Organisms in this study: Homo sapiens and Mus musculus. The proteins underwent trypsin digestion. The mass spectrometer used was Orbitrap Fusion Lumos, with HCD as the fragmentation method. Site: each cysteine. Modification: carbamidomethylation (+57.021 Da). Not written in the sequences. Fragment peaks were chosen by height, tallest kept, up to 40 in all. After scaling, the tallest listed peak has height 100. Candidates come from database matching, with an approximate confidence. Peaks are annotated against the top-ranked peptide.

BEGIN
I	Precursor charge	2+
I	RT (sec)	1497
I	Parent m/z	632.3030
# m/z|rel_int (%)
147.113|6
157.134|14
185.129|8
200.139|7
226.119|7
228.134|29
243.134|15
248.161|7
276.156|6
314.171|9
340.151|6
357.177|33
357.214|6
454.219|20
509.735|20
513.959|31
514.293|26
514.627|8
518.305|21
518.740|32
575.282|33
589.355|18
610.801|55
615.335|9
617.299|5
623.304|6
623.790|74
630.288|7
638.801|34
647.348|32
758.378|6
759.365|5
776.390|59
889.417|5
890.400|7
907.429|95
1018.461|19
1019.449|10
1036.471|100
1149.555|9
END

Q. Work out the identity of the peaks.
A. 1036.47 y8; 907.43 y7; 623.79 parent-NH3^2; 776.39 y6; 357.18 b3; 575.28 y9^2; 647.35 y5; 518.74 y8^2; 228.13 b2; 518.31 y4; 509.74 y8-H2O^2; 454.22 y7^2; 1018.46 y8-H2O; 243.13 internal-IE; 1019.45 y8-NH3; 1149.56 y9; 890.40 y7-NH3; 248.16 y2; 200.14 a2; 147.11 y1; 758.38 y6-H2O; 623.30 parent-H2O^2; 759.37 y6-NH3; 889.42 y7-H2O

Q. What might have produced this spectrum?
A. (+43.01)-AIEMEENRTK 85%

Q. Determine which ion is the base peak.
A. It is y8 at m/z 1036.471: the last 8 residues (EMEENRTK), charge 1+.

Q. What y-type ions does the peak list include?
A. y1, y2, y4, y5, y6, y7, y8 and y9.

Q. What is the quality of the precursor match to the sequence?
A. The m/z calculates to 632.3035, so the error is -0.8 ppm.